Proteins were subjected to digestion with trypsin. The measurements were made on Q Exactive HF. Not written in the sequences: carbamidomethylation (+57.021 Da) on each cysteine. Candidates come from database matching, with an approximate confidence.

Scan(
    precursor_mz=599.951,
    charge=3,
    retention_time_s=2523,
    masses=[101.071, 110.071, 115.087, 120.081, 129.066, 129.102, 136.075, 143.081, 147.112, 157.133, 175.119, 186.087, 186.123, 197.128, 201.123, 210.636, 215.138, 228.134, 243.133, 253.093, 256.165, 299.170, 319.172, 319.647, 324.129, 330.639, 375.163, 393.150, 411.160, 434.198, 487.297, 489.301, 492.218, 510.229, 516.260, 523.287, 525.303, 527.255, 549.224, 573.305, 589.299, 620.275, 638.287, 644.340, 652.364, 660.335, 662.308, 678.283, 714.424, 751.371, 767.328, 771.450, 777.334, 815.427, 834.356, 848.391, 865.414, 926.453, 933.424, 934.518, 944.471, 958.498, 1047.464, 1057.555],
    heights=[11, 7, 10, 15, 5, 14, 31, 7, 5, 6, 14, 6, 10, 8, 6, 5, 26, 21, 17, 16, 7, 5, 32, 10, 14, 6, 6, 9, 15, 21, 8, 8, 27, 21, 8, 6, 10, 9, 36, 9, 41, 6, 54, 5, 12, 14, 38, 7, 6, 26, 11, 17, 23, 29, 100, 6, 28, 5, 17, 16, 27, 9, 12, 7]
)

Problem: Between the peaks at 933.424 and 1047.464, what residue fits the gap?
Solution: A residue mass of 114.043, that of asparagine (N), matches the observed gap of 114.040.

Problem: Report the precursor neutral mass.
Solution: 1796.831 Da = 3 × (m/z − 1.00728).

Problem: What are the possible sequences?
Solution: DHASVQLNVGDIDDSGR
ID confidence: 99%

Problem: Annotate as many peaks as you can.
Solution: 101.071 immonium Q, 110.071 immonium H, 175.119 y1, 228.134 internal VQ, 253.093 b2, 319.172 y3, 319.647 b6^2+, 324.129 b3, 393.150 b4-18, 411.160 b4, 434.198 y4, 492.218 b5-18, 510.229 b5, 549.224 y5, 620.275 b6-18, 638.287 b6, 662.308 y6, 751.371 b7, 777.334 y7, 834.356 y8, 848.391 b8-17, 865.414 b8, 933.424 y9, 1047.464 y10

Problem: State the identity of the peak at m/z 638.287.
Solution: m/z 638.287 corresponds to b6, i.e. the first 6 residues (DHASVQ), charge 1+.

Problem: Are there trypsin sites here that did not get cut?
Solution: There are none.

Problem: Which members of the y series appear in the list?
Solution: y1, y3, y4, y5, y6, y7, y8, y9 and y10.